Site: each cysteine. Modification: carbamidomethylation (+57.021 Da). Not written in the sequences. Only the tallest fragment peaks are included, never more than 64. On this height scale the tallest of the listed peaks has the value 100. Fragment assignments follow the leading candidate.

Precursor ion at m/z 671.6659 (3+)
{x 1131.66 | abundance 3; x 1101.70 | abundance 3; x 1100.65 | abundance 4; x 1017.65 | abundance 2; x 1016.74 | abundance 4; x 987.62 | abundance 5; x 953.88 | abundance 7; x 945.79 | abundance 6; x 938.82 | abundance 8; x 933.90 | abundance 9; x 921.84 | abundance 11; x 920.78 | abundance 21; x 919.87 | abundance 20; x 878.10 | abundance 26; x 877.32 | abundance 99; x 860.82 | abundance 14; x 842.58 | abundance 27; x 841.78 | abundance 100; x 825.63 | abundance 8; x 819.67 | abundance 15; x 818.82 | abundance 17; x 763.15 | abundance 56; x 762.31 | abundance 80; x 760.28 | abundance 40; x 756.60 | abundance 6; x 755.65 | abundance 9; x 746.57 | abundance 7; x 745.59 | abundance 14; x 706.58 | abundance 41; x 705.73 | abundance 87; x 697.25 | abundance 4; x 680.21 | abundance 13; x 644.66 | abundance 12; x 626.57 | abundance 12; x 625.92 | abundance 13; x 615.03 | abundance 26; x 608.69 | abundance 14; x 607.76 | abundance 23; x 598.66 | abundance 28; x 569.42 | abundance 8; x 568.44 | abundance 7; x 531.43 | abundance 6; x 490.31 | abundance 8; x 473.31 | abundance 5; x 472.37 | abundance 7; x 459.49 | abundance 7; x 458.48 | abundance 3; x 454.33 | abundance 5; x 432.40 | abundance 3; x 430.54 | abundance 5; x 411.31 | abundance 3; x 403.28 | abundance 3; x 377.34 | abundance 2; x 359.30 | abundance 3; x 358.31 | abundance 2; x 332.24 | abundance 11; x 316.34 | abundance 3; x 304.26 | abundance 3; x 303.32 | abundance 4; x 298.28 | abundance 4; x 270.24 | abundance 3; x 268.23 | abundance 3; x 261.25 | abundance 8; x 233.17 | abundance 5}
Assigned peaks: y2 +KR at 303.32 | y3 +E at 432.40 | y4 +V at 531.43 | y6 +VD at 745.59 | y9 +ATV at 1016.74 | y10 +D at 1131.66 | y12^2+ +VQ at 680.21 | y13^2+ +C at 760.28 | y14^2+ +Y at 841.78 | y15^2+ +A at 877.32 | y16^2+ +L at 933.90 | b2 +M(+15.99)L at 261.25 | b3 +A at 332.24 | b16^2+ at 919.87 | b11-H2O^2+ at 625.92 | a2 at 233.17 | y6 isotope at 746.57 | y9 isotope at 1017.65
Top candidate: M(+15.99)LAYCVQDATVVDVEKR
Confidence in the match: high
Molecular formula: C85H141N23O29S2
Share of listed intensity explained: 35%
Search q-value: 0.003
Protein's organism: Homo sapiens
Stretches of unproven order: V6-Q7, A9-V11, V12-D13

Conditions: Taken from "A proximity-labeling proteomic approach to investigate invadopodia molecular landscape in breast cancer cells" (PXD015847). Sampled organism(s): Homo sapiens. Recorded for this sample: strain: MDA-MB-231; material: cells; extract: avidin pulldown of biotinylated proteins. The enzyme used for digestion was trypsin. The measurements were made on LTQ Orbitrap Velos. Fragment tolerance: 0.5 m/z.